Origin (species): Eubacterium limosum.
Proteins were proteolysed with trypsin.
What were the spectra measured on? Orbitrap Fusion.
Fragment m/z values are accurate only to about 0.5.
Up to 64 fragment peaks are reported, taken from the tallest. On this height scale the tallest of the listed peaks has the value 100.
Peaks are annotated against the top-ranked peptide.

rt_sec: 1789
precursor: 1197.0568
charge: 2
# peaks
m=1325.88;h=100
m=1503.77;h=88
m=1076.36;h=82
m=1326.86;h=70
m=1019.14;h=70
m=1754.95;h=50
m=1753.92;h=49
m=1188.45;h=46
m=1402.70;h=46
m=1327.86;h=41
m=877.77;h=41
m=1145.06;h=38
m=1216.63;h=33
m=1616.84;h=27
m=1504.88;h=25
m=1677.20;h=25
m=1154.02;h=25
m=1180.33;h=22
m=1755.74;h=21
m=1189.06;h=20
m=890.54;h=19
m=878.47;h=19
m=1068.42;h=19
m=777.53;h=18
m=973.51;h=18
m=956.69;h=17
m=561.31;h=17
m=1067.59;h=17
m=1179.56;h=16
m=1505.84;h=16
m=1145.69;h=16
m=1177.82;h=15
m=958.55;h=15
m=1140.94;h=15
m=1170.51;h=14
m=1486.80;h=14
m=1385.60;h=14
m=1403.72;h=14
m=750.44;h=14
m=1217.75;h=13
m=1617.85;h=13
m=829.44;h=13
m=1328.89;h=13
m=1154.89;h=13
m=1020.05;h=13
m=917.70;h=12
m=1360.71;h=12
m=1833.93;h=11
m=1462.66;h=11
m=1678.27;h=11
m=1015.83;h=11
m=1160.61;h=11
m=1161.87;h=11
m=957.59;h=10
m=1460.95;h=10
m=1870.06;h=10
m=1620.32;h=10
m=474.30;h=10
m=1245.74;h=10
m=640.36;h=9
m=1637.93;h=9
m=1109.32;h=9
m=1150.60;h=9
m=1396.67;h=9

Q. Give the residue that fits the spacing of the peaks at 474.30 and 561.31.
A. With a residue mass of 87.03, serine (S) matches the gap of 87.01.

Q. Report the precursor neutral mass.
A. It is 2392.099 Da, since (m/z − 1.00728) × 2 gives that value.

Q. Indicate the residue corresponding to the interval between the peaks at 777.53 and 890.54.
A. The spacing of 113.01 matches leucine or isoleucine (L/I), whose residue mass is 113.08.

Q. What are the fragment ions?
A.
474.30 → y4
561.31 → y5
640.36 → b6
777.53 → b7
829.44 → y7
877.77 → y14++
890.54 → b8
973.51 → b9-H2O
1019.14 → y17++
1076.36 → y18++
1160.61 → b10-NH3
1188.45 → p-H2O++
1216.63 → y10
1217.75 → y10 13C
1360.71 → b12-H2O
1402.70 → y11
1403.72 → y11 13C
1503.77 → y12
1504.88 → y12 13C
1616.84 → y13
1617.85 → y13 13C
1753.92 → y14
1754.95 → y14 13C

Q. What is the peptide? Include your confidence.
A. IENPADHITWNSWHMSGIER
Probability: 99%

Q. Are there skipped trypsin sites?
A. It has none.

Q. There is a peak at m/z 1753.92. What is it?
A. m/z 1753.92 is y14: the last 14 residues (HITWNSWHMSGIER), charge 1+.